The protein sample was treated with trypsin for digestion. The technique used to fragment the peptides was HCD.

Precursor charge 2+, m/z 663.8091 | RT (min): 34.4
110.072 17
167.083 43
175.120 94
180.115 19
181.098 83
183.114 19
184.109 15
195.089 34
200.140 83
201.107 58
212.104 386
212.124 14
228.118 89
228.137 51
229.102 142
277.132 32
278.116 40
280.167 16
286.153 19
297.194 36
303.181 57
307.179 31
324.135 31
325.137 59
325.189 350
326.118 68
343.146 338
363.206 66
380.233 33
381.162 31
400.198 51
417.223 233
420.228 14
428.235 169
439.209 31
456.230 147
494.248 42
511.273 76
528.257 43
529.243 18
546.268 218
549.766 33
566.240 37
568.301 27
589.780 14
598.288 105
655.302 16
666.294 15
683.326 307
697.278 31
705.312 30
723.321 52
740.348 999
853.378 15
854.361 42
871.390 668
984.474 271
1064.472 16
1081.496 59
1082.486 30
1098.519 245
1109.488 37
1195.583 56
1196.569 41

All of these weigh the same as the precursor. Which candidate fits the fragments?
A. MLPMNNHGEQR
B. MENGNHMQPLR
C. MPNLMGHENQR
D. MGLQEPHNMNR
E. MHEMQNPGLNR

C: MPNLMGHENQR.

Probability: 99%
Explained peaks: 110.072 Imm-H, 175.120 y1, 184.109 internal PN-CO, 195.089 internal GH, 200.140 internal NL-CO, 201.107 a2, 212.104 internal PN, 228.137 internal NL, 229.102 b2, 286.153 y2-NH3, 303.181 y2, 324.135 internal GHE, 325.137 b3-H2O, 325.189 internal PNL, 326.118 b3-NH3, 343.146 b3, 400.198 y3-NH3, 417.223 y3, 428.235 a4, 456.230 b4, 528.257 y4-H2O, 529.243 y4-NH3, 546.268 y4, 549.766 y9(2+), 589.780 y10-NH3(2+), 598.288 y10(2+), 655.302 p-NH3(2+), 666.294 y5-NH3, 683.326 y5, 723.321 y6-NH3, 740.348 y6, 853.378 y7-H2O, 854.361 y7-NH3, 871.390 y7, 984.474 y8, 1081.496 y9-NH3, 1098.519 y9